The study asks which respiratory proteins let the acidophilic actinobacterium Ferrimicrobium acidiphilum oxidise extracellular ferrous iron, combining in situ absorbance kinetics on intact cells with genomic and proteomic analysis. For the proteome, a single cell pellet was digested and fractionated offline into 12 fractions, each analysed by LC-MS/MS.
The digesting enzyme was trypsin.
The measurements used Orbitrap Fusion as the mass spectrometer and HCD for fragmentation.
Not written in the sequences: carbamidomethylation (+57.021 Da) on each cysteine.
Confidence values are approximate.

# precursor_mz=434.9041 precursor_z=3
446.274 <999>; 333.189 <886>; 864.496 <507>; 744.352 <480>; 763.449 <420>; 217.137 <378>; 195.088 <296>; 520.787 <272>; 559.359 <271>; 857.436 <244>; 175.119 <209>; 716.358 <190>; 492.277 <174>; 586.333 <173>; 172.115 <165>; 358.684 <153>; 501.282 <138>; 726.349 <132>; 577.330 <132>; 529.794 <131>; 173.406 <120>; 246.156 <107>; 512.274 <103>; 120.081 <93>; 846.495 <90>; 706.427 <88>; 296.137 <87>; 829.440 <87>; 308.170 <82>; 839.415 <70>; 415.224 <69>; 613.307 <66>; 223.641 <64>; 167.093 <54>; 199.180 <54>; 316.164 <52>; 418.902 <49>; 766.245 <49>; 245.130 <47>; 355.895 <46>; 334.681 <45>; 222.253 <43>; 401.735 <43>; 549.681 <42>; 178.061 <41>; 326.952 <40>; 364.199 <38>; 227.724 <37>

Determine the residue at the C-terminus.
Residue: arginine (R).

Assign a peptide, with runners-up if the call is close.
{"MIGHTGFIISAR": "99%"}

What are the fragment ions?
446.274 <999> y4+; 333.189 <886> y3+; 864.496 <507> y8+; 744.352 <480> b7+; 763.449 <420> y7+; 217.137 <378> a2+; 195.088 <296> internal GH; 520.787 <272> y10-H2O++; 559.359 <271> y5+; 857.436 <244> b8+; 175.119 <209> y1+; 716.358 <190> a7+; 492.277 <174> y9-H2O++; 586.333 <173> y11++; 172.115 <165> n/a; 358.684 <153> n/a; 501.282 <138> y9++; 726.349 <132> n/a; 577.330 <132> y11-H2O++; 529.794 <131> y10++; 173.406 <120> n/a; 246.156 <107> y2+; 512.274 <103> n/a; 120.081 <93> immonium F; 846.495 <90> n/a; 706.427 <88> y6+; 296.137 <87> internal GHT; 829.440 <87> a8+; 308.170 <82> internal IGH; 839.415 <70> n/a; 415.224 <69> n/a; 613.307 <66> n/a; 223.641 <64> y4++; 167.093 <54> internal GH-CO; 199.180 <54> n/a; 316.164 <52> y3-NH3+; 418.902 <49> n/a; 766.245 <49> n/a; 245.130 <47> b2+; 355.895 <46> n/a; 334.681 <45> n/a; 222.253 <43> n/a; 401.735 <43> n/a; 549.681 <42> n/a; 178.061 <41> n/a; 326.952 <40> n/a; 364.199 <38> n/a; 227.724 <37> n/a